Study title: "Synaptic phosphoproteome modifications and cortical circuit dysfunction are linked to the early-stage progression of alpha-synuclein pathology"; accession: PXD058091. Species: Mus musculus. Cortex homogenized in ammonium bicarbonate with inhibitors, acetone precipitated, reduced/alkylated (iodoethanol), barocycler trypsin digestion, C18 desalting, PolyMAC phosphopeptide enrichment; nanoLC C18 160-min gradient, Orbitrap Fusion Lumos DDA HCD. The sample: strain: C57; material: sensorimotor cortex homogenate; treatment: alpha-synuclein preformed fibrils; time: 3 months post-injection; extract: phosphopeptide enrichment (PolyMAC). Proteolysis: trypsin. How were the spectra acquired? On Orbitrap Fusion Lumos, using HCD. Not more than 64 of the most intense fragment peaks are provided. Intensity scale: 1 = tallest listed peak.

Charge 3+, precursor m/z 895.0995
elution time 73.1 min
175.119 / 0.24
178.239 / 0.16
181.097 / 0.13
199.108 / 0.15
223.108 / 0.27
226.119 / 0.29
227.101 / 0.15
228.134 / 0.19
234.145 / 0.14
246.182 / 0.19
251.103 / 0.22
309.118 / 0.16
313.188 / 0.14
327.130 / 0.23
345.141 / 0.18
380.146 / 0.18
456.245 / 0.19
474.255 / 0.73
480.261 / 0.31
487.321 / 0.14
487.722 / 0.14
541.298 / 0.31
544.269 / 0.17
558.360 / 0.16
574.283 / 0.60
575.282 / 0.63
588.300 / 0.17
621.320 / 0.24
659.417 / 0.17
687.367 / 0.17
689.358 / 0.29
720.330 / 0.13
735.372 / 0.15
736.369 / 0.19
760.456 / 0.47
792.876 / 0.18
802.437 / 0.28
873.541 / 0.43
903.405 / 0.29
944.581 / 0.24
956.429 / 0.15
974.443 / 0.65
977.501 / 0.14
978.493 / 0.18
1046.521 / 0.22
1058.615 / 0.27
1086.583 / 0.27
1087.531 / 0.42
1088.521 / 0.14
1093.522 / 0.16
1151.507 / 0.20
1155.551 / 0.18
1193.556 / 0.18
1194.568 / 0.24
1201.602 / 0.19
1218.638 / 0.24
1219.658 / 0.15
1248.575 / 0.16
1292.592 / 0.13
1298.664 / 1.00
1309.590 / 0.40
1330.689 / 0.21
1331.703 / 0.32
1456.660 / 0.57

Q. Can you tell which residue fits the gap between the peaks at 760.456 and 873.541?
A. Taking the difference yields 113.085, in agreement with leucine or isoleucine (L/I), residue mass 113.084.

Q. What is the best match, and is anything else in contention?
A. KKTDDDAEAIC(cam)SMC(cam)NALTTAQIVK (0.99)

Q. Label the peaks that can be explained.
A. 246.182 [y2 +VK], 487.321 [y4 +QI], 558.360 [y5 +A], 659.417 [y6 +T], 760.456 [y7 +T], 873.541 [y8 +L], 944.581 [y9 +A], 1058.615 [y10 +N], 1218.638 [y11 +C(cam)], 588.300 [b5], 903.405 [b8 +DAE], 974.443 [b9 +A], 487.722 [b9^2], 1087.531 [b10 +I], 544.269 [b10^2], 1201.602 [y11-NH3], 1331.703 [y12-H2O], 456.245 [b4-NH3], 228.134 [b4-H2O^2], 956.429 [b9-H2O], 313.188 [internal AQI]
Another precursor seems to contribute: GFKFDTDELNFPTEK [z=2] - 474.255 [y4], 480.261 [b4], 735.372 [y6], 977.501 [y8]